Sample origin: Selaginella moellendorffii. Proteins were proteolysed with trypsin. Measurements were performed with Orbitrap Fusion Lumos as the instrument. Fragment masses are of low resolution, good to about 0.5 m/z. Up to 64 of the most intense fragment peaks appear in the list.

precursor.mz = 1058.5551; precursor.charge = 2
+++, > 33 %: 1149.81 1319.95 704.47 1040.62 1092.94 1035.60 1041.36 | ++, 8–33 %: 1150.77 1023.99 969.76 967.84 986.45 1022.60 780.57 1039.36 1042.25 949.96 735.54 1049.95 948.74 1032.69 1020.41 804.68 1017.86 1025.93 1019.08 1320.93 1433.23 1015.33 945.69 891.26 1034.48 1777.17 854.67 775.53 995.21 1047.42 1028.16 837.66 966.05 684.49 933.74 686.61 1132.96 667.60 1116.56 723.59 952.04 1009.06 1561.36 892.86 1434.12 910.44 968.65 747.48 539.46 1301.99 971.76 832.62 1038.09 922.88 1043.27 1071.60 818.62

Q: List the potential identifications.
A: QVLSQQLGIGGSGSGSGANLSAK (prob. 99%)

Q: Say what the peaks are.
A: 747.48 -> y(8) | 804.68 -> y(9) | 948.74 -> y(11) | 1035.60 -> y(12) | 1092.94 -> y(13) | 1149.81 -> y(14) | 1319.95 -> y(16) | 684.49 -> b(6) | 854.67 -> b(8) | 967.84 -> b(9) | 539.46 -> b(5)-NH3 | 667.60 -> b(6)-NH3 | 780.57 -> b(7)-NH3 | 837.66 -> b(8)-NH3 | 1049.95 -> p-H2O²⁺ | 968.65 -> b(9) M+1 | 1150.77 -> y(14) M+1 | 1320.93 -> y(16) M+1